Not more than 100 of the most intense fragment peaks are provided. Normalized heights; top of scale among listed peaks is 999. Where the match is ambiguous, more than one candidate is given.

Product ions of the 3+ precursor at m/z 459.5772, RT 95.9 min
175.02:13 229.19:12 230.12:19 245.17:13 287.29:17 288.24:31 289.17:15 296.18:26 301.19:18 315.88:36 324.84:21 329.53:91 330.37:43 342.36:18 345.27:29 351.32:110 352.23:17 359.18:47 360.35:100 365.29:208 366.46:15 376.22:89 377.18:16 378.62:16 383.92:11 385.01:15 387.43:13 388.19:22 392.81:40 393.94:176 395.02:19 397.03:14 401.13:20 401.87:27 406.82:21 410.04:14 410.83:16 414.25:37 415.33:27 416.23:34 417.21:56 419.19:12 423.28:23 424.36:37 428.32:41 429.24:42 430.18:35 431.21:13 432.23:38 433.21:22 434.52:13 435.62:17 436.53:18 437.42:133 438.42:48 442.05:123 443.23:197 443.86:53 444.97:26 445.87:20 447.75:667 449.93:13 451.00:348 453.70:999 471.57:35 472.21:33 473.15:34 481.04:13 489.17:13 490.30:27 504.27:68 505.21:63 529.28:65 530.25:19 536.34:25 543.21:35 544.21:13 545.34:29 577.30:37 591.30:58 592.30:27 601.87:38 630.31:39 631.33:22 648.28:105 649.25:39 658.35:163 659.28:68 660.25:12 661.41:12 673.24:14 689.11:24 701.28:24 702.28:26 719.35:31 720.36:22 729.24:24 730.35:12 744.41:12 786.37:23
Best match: (tmt)-AEVEAGSSELR (almost certain)
Calculated monoisotopic mass: 1375.7146 Da
Precursor mass error: -3.5 ppm
Explained intensity: 43%
Protein match: Gasdermin domain containing 1 (Predicted), isoform CRA_a (Gsdmd, A6HS22)
Taxon: Rattus norvegicus
Observed mass: 1375.710 Da
Residues the ladder does not order: A1-V3, L10-R11
Peaks accounted for: 288.24: y2, 296.18: y5++, 351.32: y7-H2O++, 360.35: y7++, 365.29: b5++, 393.94: b6++, 417.21: y3, 437.42: b7++, 453.70: precursor-H2O+++, 504.27: y4, 529.28: b3, 530.25: b3 isotope, 591.30: y5, 592.30: y5 isotope, 648.28: y6, 649.25: y6 isotope, 658.35: b4, 659.28: b4 isotope, 719.35: y7, 786.37: b6

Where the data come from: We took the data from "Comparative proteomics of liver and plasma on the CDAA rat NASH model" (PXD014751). The sample analysed here came from Rattus norvegicus. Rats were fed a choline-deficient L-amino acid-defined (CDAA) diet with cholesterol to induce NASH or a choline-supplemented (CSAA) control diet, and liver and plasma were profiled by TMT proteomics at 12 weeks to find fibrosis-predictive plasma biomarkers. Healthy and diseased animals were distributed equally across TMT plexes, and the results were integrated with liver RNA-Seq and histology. Sample details: strain: Han Wistar (RjHan:WI); time: 12 weeks on diet; diet: CDAA and CSAA animals mixed in one TMT plex. The digesting enzyme was trypsin. The instrument was Orbitrap Fusion Lumos, and the fragmentation method was CID. Fragments were measured at unit resolution, so match them within 0.5 m/z.